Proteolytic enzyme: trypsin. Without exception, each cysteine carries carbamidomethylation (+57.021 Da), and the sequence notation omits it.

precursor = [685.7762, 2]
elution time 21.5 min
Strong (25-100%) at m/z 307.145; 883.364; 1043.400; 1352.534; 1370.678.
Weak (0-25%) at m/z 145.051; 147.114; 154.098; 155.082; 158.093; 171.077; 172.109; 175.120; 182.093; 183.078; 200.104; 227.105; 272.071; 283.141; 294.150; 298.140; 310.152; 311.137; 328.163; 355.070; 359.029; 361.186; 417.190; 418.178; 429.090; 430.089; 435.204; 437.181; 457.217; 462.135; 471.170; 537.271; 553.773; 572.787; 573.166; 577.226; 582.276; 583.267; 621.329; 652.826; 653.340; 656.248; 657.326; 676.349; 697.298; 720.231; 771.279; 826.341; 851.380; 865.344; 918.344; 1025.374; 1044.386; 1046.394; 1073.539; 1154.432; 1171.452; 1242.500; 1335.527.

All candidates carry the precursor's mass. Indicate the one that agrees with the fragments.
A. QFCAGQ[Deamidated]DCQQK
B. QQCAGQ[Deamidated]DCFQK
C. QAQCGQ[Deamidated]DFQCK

Answer: C

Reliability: 0.99
Interpreted peaks:
ion	m/z
y1 +K	147.114
y2 +C	307.145
y3 +Q	435.204
y4 +F	582.276
y5 +D	697.298
y6 +Q[Deamidated]	826.341
y7 +G	883.364
y8 +C	1043.400
y9 +Q	1171.452
y10 +A	1242.500
b2 +QA	200.104
b3 +Q	328.163
y3-H2O	417.190
y3-NH3	418.178
y7-H2O	865.344
y8-H2O	1025.374
y9-NH3	1154.432
y9-H2O²⁺	577.226
b2-H2O	182.093
b2-NH3	183.078
b3-H2O	310.152
b3-NH3	311.137
b4-NH3	471.170
b6-H2O	656.248
b7-H2O	771.279
b8-H2O	918.344
b9-H2O	1046.394
a2	172.109
int CGQ[Deamidated]D	462.135